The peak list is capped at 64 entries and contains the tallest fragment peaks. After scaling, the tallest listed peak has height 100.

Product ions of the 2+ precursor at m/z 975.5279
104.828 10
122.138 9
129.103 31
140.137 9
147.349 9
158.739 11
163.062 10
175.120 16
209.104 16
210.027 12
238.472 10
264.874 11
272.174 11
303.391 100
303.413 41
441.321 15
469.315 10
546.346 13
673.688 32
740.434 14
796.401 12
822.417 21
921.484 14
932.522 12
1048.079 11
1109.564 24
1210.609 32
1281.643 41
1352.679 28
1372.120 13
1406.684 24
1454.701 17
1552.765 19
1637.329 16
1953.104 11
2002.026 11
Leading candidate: KVGLAEAATSTVNPTTAYR
Confidence: 0.99
Bonds covered: 9 of 18; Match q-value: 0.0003; Order not shown by the fragments: K1-L4, S10-T11, N13-Y18
What each peak is: y_12 (1281.643) | y_11 (1210.609) | y_13 (1352.679) | y_10 (1109.564) | y_7 (822.417) | y_15 (1552.765) | y_1 (175.120) | a_5 (441.321) | y_8 (921.484) | b_8 (740.434) | b_5 (469.315)

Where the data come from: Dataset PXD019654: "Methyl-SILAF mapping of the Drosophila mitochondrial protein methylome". The sample is from Drosophila melanogaster. Proteins were proteolysed with trypsin. How were the ions fragmented? By HCD.